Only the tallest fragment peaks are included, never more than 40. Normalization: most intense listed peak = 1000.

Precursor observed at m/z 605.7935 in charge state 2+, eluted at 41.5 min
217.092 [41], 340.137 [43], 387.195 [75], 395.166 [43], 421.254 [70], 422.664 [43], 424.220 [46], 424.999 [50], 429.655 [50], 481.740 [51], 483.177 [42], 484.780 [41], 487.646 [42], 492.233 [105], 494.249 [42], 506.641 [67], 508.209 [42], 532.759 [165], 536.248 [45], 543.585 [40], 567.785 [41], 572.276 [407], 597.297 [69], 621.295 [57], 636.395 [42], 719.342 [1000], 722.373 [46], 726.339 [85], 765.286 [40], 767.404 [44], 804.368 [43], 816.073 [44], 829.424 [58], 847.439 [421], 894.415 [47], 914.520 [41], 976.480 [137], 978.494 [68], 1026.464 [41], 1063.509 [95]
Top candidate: FSEKFSFYR - 99%
Formula: C59H79N13O15
Calculated monoisotopic mass: 1209.5819 Da
Precursor error: -7.8 ppm
Bonds covered: 6 of 8
Measured neutral mass: 1209.572 Da
Residues whose order the peaks leave open: F7-R9
Ion assignments: b2-H2O 217.09; y6^2 424.22; b4 492.23; y4 572.28; b5-H2O 621.30; y5 719.34; b6 726.34; y6-H2O 829.42; y6 847.44; y7 976.48; y8 1063.51

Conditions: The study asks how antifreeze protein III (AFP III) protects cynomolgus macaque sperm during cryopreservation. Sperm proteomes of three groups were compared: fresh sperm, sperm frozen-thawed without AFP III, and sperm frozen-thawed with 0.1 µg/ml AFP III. Recorded for this sample: organism: Macaca fascicularis; material: sperm. The digesting enzyme was trypsin. Recorded on timsTOF Pro.